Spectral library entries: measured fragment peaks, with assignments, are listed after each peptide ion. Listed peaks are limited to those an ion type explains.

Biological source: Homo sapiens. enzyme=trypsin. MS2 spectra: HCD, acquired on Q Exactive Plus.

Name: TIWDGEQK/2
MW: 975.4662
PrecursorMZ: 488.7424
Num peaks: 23
102.05 2 immonium E
129.10 8 y1-H2O
130.09 7 y1-NH3
147.11 7 y1
159.09 13 immonium W
187.07 2 int(GE)
187.14 100 a2
215.14 9 b2
257.16 3 y2-H2O
258.11 1 int(EQ)
258.14 6 y2-NH3
275.17 7 y2
302.11 3 int(WD)
315.13 2 int(GEQ)
359.14 1 int(WDG)
373.16 5 y6-NH3²⁺
386.20 2 y3-H2O
415.20 1 int(IWD)
430.16 1 int(DGEQ)
461.24 13 y4
576.26 12 y5
745.32 5 y6-NH3
762.34 39 y6
Chance of being right: 0.99

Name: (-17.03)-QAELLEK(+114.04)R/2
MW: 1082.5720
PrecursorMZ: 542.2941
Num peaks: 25
155.08 13 a2
175.12 21 y1
183.08 20 b2
199.18 10 int(LL-CO)
215.14 8 int(EL-CO)
225.12 2 int(EL-H2O)
227.18 6 int(LL)
243.13 8 int(EL)
284.12 7 a3
312.12 38 b3
330.20 4 y4²⁺
386.74 5 y5²⁺
397.21 17 a4
400.23 3 y2-NH3
417.26 37 y2
425.20 22 b4
485.27 12 int(LEK(+114.04))
528.29 5 y3-H2O
529.28 5 y3-NH3
538.29 3 b5
546.30 93 y3
642.36 4 y4-NH3
659.38 100 y4
772.47 24 y5
901.52 3 y6
Chance of being right: 0.99

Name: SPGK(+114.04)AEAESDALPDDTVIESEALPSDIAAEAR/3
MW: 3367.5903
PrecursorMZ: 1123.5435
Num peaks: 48
243.14 1 int(IE)
246.16 8 y2
274.10 2 int(SDA)
288.12 2 int(AES)
300.12 2 int(PSD)
328.11 15 int(PDD)
375.20 2 y3
397.22 2 int(PGK(+114.04))
417.16 2 int(EAES)
429.16 10 int(PDDT)
441.20 1 int(LPDD)
446.24 3 y4
465.24 3 y9²⁺
465.74 3 y9²⁺+i
484.25 3 b4
500.24 4 y5-NH3
517.27 4 y5
528.23 7 int(PDDTV)
555.29 2 b5
630.36 8 y6
641.31 8 int(PDDTVI)
668.34 2 int(PGK(+114.04)AEA)
684.33 3 b6
745.40 2 y7
755.37 4 b7
832.41 4 y8
840.88 2 b16-H2O²⁺
841.37 3 b16-NH3²⁺
849.88 3 b16²⁺
884.41 4 b8
890.41 2 b17-H2O²⁺
890.91 3 b17-NH3²⁺
929.47 100 y9
971.44 2 b9
1042.55 22 y10
1055.48 2 b20-NH3²⁺
1113.59 22 y11
1139.51 3 b11-H2O
1157.52 6 b11
1242.62 10 y12
1252.58 3 b12-H2O
1270.59 32 b12
1329.67 16 y13
1441.69 2 y14-NH3
1458.71 13 y14
1571.80 10 y15
1797.81 3 b17
2099.02 2 y20
Chance of being right: 0.99